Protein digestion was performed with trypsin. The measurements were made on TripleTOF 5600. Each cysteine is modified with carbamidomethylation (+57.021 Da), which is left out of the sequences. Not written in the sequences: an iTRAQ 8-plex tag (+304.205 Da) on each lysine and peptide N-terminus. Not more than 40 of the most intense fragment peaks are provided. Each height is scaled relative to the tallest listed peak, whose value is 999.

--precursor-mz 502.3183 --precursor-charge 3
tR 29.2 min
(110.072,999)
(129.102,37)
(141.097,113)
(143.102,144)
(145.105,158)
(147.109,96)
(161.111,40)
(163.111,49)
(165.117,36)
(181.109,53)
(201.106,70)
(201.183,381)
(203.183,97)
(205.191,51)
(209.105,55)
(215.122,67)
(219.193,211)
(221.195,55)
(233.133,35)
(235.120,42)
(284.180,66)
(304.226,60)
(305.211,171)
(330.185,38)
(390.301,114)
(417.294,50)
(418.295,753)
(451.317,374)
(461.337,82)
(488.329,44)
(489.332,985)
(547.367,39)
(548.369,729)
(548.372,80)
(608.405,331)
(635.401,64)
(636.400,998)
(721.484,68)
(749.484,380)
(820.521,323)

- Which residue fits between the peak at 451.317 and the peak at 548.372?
  The separation is 97.055, consistent with proline (P) at residue mass 97.053.

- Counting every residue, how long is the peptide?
  Number of residues: 8.

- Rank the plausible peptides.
  LAFIAHPK [very high, 99%]

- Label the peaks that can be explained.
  [(110.072, "imm(H)"), (181.109, "int AH-CO"), (209.105, "int AH"), (235.120, "int HP"), (305.211, "intact tag"), (390.301, "a(1)+"), (418.295, "b(1)+"), (451.317, "y(1)+"), (461.337, "a(2)+"), (489.332, "b(2)+"), (548.372, "y(2)+"), (608.405, "a(3)+"), (636.400, "b(3)+"), (749.484, "b(4)+"), (820.521, "b(5)+")]